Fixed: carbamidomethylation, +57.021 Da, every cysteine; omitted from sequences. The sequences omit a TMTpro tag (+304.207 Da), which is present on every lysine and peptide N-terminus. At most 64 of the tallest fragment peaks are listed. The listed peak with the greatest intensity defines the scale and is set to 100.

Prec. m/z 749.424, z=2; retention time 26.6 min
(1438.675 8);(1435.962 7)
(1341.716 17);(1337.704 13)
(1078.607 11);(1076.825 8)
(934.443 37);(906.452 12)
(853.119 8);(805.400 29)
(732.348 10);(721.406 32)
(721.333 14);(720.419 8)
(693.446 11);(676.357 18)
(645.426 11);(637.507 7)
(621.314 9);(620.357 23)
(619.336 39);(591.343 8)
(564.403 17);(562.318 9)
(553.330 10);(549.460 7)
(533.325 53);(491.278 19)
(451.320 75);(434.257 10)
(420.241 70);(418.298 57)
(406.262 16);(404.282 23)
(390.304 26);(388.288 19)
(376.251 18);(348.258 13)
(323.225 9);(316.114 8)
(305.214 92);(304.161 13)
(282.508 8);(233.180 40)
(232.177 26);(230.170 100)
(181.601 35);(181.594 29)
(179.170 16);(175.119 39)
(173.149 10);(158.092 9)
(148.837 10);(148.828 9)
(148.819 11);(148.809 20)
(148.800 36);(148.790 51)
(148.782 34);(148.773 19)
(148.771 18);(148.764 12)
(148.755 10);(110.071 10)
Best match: DAQGEELK
ID confidence: very strong, 99%
Modified residues: only the fixed ones
Formula: C52[13C]14H110N12[15N]4O22
Share of listed intensity explained: 31%
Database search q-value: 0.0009
From protein: ELKS/Rab6-interacting/CAST family member 1 (Erc1, Q99MI1)
Observed mass: 1496.833 Da
Ions assigned: 451.32 = y1 +K, 564.40 = y2 +L, 693.45 = y3 +E, 1078.61 = y7, 420.24 = b1 +D, 491.28 = b2 +A, 619.34 = b3 +Q, 676.36 = b4 +G, 805.40 = b5 +E, 934.44 = b6 +E, 591.34 = a3, 906.45 = a6, 316.11 = internal GEE, 305.21 = whole tag

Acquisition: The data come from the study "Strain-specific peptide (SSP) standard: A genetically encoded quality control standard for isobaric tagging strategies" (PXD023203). The sample was taken from Mus musculus. Recorded for this sample: material: liver; mixed channels: liver from 8 mouse strains (129S1/SvImJ, A/J, C57BL/6J, CAST/EiJ, NOD/ShiLtJ, NZO/HlLtJ, PWK/PhJ, WSB/EiJ). Proteins were cut into peptides with trypsin. Spectra were acquired by HCD fragmentation; the instrument was Orbitrap Eclipse.